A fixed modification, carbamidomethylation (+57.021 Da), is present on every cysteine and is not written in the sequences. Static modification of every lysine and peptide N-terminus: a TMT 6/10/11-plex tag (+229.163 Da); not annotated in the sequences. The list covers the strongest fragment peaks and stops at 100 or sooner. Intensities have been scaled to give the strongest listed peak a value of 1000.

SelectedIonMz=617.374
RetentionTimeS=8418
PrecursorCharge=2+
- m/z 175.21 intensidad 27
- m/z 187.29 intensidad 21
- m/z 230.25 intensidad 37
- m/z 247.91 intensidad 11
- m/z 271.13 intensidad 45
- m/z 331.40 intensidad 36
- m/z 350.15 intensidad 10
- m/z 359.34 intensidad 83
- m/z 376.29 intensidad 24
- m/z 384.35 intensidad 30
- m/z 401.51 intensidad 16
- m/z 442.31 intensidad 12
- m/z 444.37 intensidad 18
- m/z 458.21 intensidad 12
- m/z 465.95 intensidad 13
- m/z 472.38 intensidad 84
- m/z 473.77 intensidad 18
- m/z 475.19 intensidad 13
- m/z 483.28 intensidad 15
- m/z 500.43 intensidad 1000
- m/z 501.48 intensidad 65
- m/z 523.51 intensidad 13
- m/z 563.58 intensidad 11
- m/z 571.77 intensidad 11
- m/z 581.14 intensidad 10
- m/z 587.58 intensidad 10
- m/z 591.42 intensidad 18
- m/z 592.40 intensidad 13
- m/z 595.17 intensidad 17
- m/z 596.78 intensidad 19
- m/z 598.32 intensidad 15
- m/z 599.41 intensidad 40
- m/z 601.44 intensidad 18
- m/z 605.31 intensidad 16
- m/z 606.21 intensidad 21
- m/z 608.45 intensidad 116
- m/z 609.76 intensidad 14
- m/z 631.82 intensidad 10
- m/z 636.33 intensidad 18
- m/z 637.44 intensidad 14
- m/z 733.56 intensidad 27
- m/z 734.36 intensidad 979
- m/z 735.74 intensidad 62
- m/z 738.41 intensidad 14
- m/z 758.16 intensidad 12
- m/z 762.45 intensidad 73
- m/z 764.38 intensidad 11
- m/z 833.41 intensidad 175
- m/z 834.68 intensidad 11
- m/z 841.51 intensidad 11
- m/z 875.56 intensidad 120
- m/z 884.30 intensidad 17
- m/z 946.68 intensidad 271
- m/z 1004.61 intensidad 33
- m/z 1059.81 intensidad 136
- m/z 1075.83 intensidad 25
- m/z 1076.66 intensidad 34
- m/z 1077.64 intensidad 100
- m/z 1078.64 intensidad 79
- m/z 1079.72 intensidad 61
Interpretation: ELFDVLLR (0.99)
Mods: only the fixed ones; Theoretical neutral mass: 1232.7332 Da; Explained intensity: 76%; Bond coverage: 6 of 7; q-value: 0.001; Organism: Paratrimastix pyriformis; Neutral mass: 1232.733 Da; Residues whose order the peaks leave open: F3-D4
Labelled peaks: 175.21 = y(1); 271.13 = y(2)-NH3; 331.40 = a(1); 359.34 = b(1); 384.35 = y(3)-NH3; 472.38 = b(2); 500.43 = y(4); 501.48 = y(4) iso1; 608.45 = precursor-H2O^2; 734.36 = b(4); 762.45 = y(6); 833.41 = b(5); 875.56 = y(7); 946.68 = b(6); 1059.81 = b(7)

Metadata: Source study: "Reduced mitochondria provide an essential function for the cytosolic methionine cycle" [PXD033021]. The biological material was derived from Paratrimastix pyriformis. The sample: material: cells; tmt channels: differential centrifugation subcellular fractions (LOPIT). Proteolysis was carried out with trypsin. Peptides were fragmented with CID and the spectra were recorded on Orbitrap Fusion. Fragment masses are of low resolution, good to about 0.5 m/z.